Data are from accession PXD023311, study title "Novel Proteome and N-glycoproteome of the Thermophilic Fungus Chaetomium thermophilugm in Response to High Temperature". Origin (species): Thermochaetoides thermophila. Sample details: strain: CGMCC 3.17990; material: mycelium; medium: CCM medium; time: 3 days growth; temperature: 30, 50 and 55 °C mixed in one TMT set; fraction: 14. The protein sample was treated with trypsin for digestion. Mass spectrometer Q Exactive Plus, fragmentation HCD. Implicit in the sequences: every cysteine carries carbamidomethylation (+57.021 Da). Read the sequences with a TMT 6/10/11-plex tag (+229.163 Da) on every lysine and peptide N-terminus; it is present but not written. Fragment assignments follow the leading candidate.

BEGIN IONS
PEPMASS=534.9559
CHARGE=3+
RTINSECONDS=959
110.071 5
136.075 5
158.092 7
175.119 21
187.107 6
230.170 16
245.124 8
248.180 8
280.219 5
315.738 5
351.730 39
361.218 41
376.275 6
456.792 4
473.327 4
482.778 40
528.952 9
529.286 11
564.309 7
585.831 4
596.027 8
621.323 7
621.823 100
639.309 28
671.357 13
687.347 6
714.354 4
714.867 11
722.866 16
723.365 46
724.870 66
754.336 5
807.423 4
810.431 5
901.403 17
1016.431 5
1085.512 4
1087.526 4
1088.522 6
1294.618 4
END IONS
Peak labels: 621.823 = b6 2+, 361.218 = y3, 482.778 = b4 2+, 351.730 = b2 2+, 639.309 = y5, 175.119 = y1, 901.403 = y7, 230.170 = tag ion, 671.357 = b7 2+, 714.867 = b8 2+, 529.286 = parent-H2O 3+ iso1, 528.952 = parent-H2O 3+, 245.124 = y2-NH3, 564.309 = b5 2+, 158.092 = y1-NH3, 187.107 = int VS, 1016.431 = y8, 754.336 = y6, 136.075 = Imm-Y
ID: KDFDYDVSR (99%)
Modifications: only the fixed ones; Monoisotopic mass: 1601.8455 Da; Intensity explained: 64%; Bonds covered: 8 of 8; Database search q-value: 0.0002; Taxon: Chaetomium thermophilum; Measured neutral mass: 1601.846 Da; Order taken from the database: none